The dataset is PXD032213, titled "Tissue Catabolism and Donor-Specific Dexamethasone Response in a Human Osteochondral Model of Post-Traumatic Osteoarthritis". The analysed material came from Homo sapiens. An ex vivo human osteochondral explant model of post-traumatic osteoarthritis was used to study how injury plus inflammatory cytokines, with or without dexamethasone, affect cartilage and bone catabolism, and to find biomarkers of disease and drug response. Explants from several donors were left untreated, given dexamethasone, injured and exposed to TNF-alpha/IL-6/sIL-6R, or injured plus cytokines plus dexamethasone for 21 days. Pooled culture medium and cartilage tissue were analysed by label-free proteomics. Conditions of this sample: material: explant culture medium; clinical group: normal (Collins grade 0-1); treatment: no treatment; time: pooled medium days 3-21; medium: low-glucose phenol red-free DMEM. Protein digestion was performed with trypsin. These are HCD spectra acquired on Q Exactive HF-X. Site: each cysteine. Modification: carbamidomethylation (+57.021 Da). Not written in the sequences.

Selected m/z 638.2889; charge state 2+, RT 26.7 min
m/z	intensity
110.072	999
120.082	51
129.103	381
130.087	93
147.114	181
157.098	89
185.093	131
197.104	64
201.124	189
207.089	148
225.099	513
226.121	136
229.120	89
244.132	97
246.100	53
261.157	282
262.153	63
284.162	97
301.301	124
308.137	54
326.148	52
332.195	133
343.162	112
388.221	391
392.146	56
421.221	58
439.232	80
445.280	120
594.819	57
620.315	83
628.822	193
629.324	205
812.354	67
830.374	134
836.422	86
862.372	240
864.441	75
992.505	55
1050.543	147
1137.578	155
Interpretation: DLNAPSDWDSR
Reliability: 40%
Close rivals: none
Neutral mass: 1274.563 Da
Ions assigned:
201.12	a2
229.12	b2
262.15	y2
343.16	b3
862.37	y7